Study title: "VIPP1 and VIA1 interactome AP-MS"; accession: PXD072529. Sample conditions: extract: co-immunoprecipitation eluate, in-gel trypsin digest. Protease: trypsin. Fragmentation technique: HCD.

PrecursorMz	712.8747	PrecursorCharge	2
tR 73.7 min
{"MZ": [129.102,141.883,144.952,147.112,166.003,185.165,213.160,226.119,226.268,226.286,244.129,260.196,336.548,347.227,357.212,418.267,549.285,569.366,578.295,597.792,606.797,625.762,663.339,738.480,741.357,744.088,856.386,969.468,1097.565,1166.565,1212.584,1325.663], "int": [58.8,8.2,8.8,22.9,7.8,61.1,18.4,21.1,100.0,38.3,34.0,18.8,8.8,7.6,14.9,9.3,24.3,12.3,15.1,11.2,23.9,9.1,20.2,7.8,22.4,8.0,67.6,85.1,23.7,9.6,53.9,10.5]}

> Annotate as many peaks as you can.
y1+ +K (147.112), y2+ +L (260.196), y3+ +S (347.227), y4+ +A (418.267), y5+ +C(cam) (578.295), y6+ +Y (741.357), y7+ +D (856.386), y8+ +L (969.468), y9+ +K (1097.565), y9++ (549.285), y10+ +D (1212.584), y10++ (606.797), y11+ +L (1325.663), y11++ (663.339), b2+ +VL (213.160), b5+ +DKL (569.366), y1-H2O+ (129.102), y10-H2O++ (597.792), a2+ (185.165), int DK (244.129), int LDK (357.212)

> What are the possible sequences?
1. VLDKLDYC(cam)ASLK: almost certain, 99%